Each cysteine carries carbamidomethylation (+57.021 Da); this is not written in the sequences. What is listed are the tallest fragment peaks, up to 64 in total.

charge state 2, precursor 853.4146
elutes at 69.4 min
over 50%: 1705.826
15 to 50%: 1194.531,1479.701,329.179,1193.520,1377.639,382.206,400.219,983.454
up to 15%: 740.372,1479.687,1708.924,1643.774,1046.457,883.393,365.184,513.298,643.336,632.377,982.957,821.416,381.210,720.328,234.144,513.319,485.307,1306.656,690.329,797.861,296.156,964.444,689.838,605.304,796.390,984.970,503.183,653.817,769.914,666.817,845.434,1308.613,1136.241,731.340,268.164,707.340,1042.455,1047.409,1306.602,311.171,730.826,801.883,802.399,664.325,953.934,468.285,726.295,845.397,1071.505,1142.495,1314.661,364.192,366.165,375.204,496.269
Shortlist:
- NLTAIFYYDHSFSK (confidence 99%)
PTMs: none
Formula: C81H112N18O23
Intensity explained: 55%
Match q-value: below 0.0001
Residues the ladder does not order: L2-T3, H10-S11, S13-K14
Peak identities: y2 = 234.144 | b3-H2O = 311.171 | b3 = 329.179 | y3-NH3 = 364.192 | y3 = 381.210 | b4-H2O = 382.206 | b4 = 400.219 | a5 = 485.307 | b5-NH3 = 496.269 | internal YDHS = 503.183 | b5 = 513.298 | y5 = 605.304 | b6-NH3 = 643.336 | y10++ = 653.817 | y6 = 720.328 | y12-NH3++ = 731.340 | y13++ = 796.390 | y7 = 883.393 | y8 = 1046.457 | y9 = 1193.520 | y9 M+1 = 1194.531 | y10 = 1306.602 | y11 = 1377.639 | prec = 1705.826

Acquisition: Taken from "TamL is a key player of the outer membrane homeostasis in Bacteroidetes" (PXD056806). Species: Flavobacterium johnsoniae. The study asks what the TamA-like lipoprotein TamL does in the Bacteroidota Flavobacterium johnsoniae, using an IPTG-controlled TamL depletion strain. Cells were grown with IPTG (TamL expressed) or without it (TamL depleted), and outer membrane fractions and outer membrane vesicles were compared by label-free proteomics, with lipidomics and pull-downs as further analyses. The digest was prepared with trypsin. MS instrument: timsTOF Pro.